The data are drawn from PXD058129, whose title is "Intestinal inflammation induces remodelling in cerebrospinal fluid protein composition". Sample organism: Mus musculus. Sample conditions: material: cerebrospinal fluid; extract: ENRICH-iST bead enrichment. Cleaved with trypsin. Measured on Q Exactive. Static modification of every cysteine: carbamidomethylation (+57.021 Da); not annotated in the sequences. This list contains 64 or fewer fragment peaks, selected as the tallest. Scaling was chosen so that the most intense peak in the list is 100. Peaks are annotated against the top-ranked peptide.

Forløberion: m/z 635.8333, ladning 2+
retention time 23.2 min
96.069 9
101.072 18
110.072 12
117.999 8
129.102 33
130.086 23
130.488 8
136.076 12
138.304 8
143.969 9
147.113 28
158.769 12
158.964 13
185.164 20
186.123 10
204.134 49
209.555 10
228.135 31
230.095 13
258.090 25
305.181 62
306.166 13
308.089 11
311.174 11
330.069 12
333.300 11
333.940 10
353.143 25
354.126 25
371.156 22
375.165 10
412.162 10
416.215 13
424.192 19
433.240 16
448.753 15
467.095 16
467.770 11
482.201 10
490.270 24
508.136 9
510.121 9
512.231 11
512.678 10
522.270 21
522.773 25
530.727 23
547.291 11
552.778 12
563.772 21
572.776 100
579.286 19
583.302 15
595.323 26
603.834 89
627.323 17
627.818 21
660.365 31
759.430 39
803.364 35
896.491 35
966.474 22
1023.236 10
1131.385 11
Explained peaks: immonium Q at 101.07 | immonium H at 110.07 | y1-H2O at 129.10 | y1-NH3 at 130.09 | y1 at 147.11 | y2-H2O at 186.12 | y2 at 204.13 | b2 at 228.14 | y3 at 305.18 | b3-CH4SO at 311.17 | b3 at 375.17 | y4-NH3 at 416.22 | y4 at 433.24 | y8++ at 448.75 | y9-CH4SO++ at 490.27 | b4 at 512.23 | y9++ at 522.27 | y9++ 13C at 522.77 | y10-CH4SO++ at 547.29 | y10++ at 579.29 | precursor-CH4SO++ at 603.83 | precursor-NH3++ at 627.32 | y6 at 660.37 | y7 at 759.43 | y8 at 896.49 | b8 at 966.47
Peptide call: LNM[+15.9949]HVNIQTGK
Est. probability: 0.99
Explained intensity: 51%
Bonds covered: 9 of 10
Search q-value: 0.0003
Stretches of unproven order: N6-I7